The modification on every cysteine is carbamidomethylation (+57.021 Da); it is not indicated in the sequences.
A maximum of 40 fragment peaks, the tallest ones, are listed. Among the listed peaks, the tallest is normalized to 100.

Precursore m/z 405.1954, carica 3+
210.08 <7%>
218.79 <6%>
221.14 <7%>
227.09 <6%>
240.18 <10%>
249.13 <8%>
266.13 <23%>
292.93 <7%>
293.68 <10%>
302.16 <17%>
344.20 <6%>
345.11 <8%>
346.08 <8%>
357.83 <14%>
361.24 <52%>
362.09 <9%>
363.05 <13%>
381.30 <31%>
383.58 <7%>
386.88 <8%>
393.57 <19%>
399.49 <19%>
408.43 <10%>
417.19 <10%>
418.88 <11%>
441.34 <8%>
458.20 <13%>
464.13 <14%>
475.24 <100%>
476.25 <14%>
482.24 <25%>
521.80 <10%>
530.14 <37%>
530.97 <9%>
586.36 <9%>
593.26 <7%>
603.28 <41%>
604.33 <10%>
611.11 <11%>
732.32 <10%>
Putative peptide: HQDTEKNWR
P(correct): 0.99
Modified residues: none | Molecular formula: C51H76N18O17 | Calculated mass: 1212.5636 Da | Share of listed intensity explained: 67% | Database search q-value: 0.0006 | Protein: Myosin-3 (myo-3, P12844) | Organism: Caenorhabditis elegans | Measured neutral mass: 1212.564 Da | Order not fixed by the main ion series: H1-Q2, W8-R9
Peak assignments: 475.24 y3 | 361.24 y2 | 603.28 y4 | 381.30 b3 | 482.24 b4 | 266.13 b2 | 399.49 prec-H2O³⁺ | 302.16 y4²⁺ | 357.83 y5-H2O²⁺ | 476.25 y3 isotope | 363.05 b3-H2O | 458.20 y3-NH3 | 611.11 b5 | 417.19 y6²⁺ | 732.32 y5 | 604.33 y4 isotope | 362.09 y2 isotope | 249.13 b2-NH3 | 593.26 b5-H2O | 344.20 y2-NH3

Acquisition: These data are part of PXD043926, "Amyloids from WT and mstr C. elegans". Species sampled: Caenorhabditis elegans. Experimental condition: strain: N2; genotype: wild type; material: whole worms; time: young adult; extract: amyloid enrichment (water-recovered, NaCl-precipitated insoluble fraction). Cleaved with trypsin. Mass spectrometer Orbitrap Fusion Lumos, fragmentation HCD. Fragment masses are of low resolution, good to about 0.5 m/z.